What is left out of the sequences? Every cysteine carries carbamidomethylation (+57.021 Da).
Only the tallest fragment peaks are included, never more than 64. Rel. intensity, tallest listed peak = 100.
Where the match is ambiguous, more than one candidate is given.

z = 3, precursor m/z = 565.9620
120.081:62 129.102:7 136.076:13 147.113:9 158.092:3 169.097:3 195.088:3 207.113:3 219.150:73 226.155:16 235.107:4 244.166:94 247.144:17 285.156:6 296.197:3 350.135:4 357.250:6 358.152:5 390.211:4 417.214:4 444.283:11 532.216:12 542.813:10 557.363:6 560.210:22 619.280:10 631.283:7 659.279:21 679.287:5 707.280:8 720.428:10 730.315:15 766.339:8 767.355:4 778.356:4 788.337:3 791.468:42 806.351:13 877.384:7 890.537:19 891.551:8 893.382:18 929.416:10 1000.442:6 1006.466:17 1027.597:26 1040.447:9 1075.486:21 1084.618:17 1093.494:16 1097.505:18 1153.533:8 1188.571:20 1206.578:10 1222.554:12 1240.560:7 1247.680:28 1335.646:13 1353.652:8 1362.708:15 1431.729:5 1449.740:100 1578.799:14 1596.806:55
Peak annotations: [(120.081, "F immonium"), (129.102, "y1-H2O"), (136.076, "Y immonium"), (147.113, "y1"), (195.088, "int(GH)"), (207.113, "int(FS-CO)"), (219.150, "a2"), (226.155, "y2-H2O"), (235.107, "int(FS)"), (244.166, "y2"), (247.144, "b2"), (350.135, "int(FSD)"), (357.250, "y3"), (358.152, "int(YGH)"), (444.283, "y4"), (542.813, "y10 2+"), (557.363, "y5"), (720.428, "y6"), (778.356, "a7"), (788.337, "b7-H2O"), (791.468, "y7"), (806.351, "b7"), (890.537, "y8"), (1027.597, "y9"), (1084.618, "y10"), (1247.680, "y11"), (1362.708, "y12"), (1431.729, "y13-H2O"), (1449.740, "y13"), (1578.799, "y14-H2O"), (1596.806, "y14")]
Putative IDs:
  VFSDYGHVAYISLPK (99%)
Theoretical neutral mass: 1694.8668 Da
Mass error: -1.6 ppm
Bond coverage: 14 of 14
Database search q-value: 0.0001
Observed mass: 1694.864 Da
Residues the ladder does not order: none

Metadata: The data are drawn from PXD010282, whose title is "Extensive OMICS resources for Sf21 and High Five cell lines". Organisms in this study: Spodoptera frugiperda and Trichoplusia ni. Protein cleavage by trypsin. The software merged each recognised isotope cluster into one peak at charge 1.